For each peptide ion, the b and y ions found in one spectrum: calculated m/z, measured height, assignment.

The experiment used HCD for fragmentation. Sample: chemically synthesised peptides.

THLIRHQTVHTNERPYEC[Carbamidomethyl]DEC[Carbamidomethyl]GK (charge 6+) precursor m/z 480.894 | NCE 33
147.113 335 y(1)+
182.586 52 y(3)++
204.134 700 y(2)+
239.114 584 b(2)+
352.198 151 b(3)+
364.165 999 y(3)+
408.563 68 b(10)+++
493.208 233 y(4)+
494.278 116 b(8)++
575.308 151 b(14)+++
608.234 164 y(5)+
612.341 93 b(10)++
662.013 146 b(16)+++
705.028 231 b(17)+++

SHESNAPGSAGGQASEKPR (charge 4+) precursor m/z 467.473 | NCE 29
175.119 16 y(1)+
200.637 4 y(3)++
225.098 122 b(2)+
272.172 111 y(2)+
278.112 14 b(5)++
308.674 36 y(5)++
313.630 32 b(6)++
344.193 33 y(6)++
354.141 91 b(3)+
362.156 5 b(7)++
363.188 5 y(11)+++
390.667 12 b(8)++
400.267 85 y(3)+
408.222 23 y(7)++
414.546 999 y(13)+++
434.183 7 b(9)++
436.733 52 y(8)++
438.225 4 y(14)+++
441.173 43 b(4)+
465.244 393 y(9)++
500.762 236 y(10)++
529.309 69 y(4)+
544.278 227 y(11)++
555.216 254 b(5)+
572.789 631 y(12)++
616.341 196 y(5)+
621.315 555 y(13)++
626.253 570 b(6)+
687.378 199 y(6)+
780.327 22 b(8)+
815.437 27 y(7)+
867.359 7 b(9)+
872.458 42 y(8)+
929.480 85 y(9)+
1000.517 13 y(10)+
1087.549 7 y(11)+
1144.571 18 y(12)+

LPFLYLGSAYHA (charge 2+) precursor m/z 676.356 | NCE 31
211.144 422 b(2)+
227.114 658 y(2)+
358.213 978 b(3)+
390.177 234 y(3)+
461.214 107 y(4)+
471.297 220 b(4)+
548.246 98 y(5)+
571.287 17 y(10)++
605.268 679 y(6)+
619.814 344 y(11)++
631.832 24 b(11)++
634.360 207 b(5)+
718.352 649 y(7)+
747.444 33 b(6)+
804.465 22 b(7)+
881.415 999 y(8)+
962.535 56 b(9)+
994.499 648 y(9)+
1125.598 34 b(10)+
1141.568 521 y(10)+
1238.620 112 y(11)+

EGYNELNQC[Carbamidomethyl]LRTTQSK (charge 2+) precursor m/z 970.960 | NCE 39
147.113 249 y(1)+
187.071 348 b(2)+
234.145 527 y(2)+
350.135 246 b(3)+
463.251 246 y(4)+
464.178 113 b(4)+
564.299 179 y(5)+
593.220 145 b(5)+
720.400 283 y(6)+
833.484 200 y(7)+
993.515 502 y(8)+
1121.573 427 y(9)+
1235.616 999 y(10)+
1348.700 620 y(11)+
1477.743 122 y(12)+
1591.786 121 y(13)+

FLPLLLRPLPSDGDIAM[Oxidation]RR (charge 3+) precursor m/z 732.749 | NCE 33
175.119 850 y(1)+
261.160 487 b(2)+
331.692 999 y(5)++
358.213 129 b(3)+
417.716 989 y(7)++
567.272 103 y(10)++
662.377 225 y(5)+
806.933 118 y(14)++
863.475 147 y(15)++
920.017 112 y(16)++
968.543 456 y(17)++
1362.814 485 b(12)+
1534.863 226 b(14)+

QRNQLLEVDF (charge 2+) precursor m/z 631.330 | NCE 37
166.086 388 y(1)+
281.113 357 y(2)+
285.167 52 b(2)+
320.680 115 b(5)++
377.222 28 b(6)++
380.182 12 y(3)+
399.210 62 b(3)+
441.743 16 b(7)++
527.268 360 b(4)+
640.353 532 b(5)+
753.437 395 b(6)+
882.479 999 b(7)+
981.548 81 b(8)+
1096.575 148 b(9)+

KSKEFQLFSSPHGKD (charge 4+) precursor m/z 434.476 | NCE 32
134.045 781 y(1)+
216.134 202 b(2)+
228.614 71 y(4)++
262.140 157 y(2)+
277.140 414 y(5)++
292.140 82 y(8)+++
310.674 145 b(5)++
319.161 412 y(3)+
320.656 81 y(6)++
364.172 203 y(7)++
431.245 70 b(7)++
437.706 367 y(8)++
456.220 545 y(4)+
473.272 58 b(4)+
494.248 110 y(9)++
507.256 81 y(13)+++
536.267 148 y(14)+++
553.273 602 y(5)+
640.305 349 y(6)+
727.337 999 y(7)+
748.399 60 b(6)+
874.405 355 y(8)+
987.489 93 y(9)+

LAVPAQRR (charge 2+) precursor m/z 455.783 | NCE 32
175.119 453 y(1)+
185.128 771 b(2)+
284.197 48 b(3)+
314.188 999 y(5)++
363.722 369 y(6)++
399.241 194 y(7)++
530.316 51 y(4)+
627.369 653 y(5)+
726.437 59 y(6)+
736.446 35 b(7)+
797.474 40 y(7)+

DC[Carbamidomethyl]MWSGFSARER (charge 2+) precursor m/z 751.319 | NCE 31
175.119 230 y(1)+
276.065 391 b(2)+
304.162 34 y(2)+
407.105 166 b(3)+
411.714 38 y(7)++
455.230 30 y(8)++
548.270 90 y(9)++
593.185 53 b(4)+
613.790 79 y(10)++
618.332 28 y(5)+
680.217 15 b(5)+
693.806 999 y(11)++
765.400 15 y(6)+
822.422 50 y(7)+
909.454 100 y(8)+
1095.533 55 y(9)+
1198.477 17 b(10)+
1226.573 18 y(10)+
1327.519 52 b(11)+

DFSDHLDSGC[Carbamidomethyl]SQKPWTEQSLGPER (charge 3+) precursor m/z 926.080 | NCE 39
175.119 412 y(1)+
263.103 113 b(2)+
401.214 50 y(3)+
458.230 279 y(8)++
458.236 279 y(4)+
571.320 104 y(5)+
602.221 356 b(5)+
658.352 147 y(6)+
715.305 259 b(6)+
778.397 43 y(13)++
786.410 309 y(7)+
830.332 195 b(7)+
915.453 181 y(8)+
1016.501 428 y(9)+
1202.580 200 y(10)+
1299.633 999 y(11)+
1427.728 80 y(12)+

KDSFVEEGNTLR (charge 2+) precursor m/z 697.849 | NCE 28
175.119 165 y(1)+
244.129 364 b(2)+
288.203 36 y(2)+
331.161 113 b(3)+
389.251 43 y(3)+
478.230 98 b(4)+
503.294 34 y(4)+
554.251 5 b(10)++
560.315 362 y(5)+
576.288 5 y(10)++
577.298 179 b(5)+
689.358 999 y(6)+
706.341 95 b(6)+
818.400 955 y(7)+
835.383 75 b(7)+
892.405 13 b(8)+
917.469 615 y(8)+
1006.448 18 b(9)+
1064.537 246 y(9)+
1107.495 27 b(10)+
1151.569 579 y(10)+
1220.579 34 b(11)+
1266.596 572 y(11)+

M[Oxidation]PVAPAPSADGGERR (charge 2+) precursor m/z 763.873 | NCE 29
175.119 367 y(1)+
245.095 254 b(2)+
331.220 212 y(2)+
344.164 345 b(3)+
415.201 364 b(4)+
472.731 101 y(9)++
556.776 483 y(11)++
574.306 999 y(5)+
583.291 115 b(6)+
592.294 307 y(12)++
641.829 356 y(13)++
690.355 208 y(14)++
944.454 173 y(9)+
953.440 251 b(10)+
1112.544 415 y(11)+
1183.581 96 y(12)+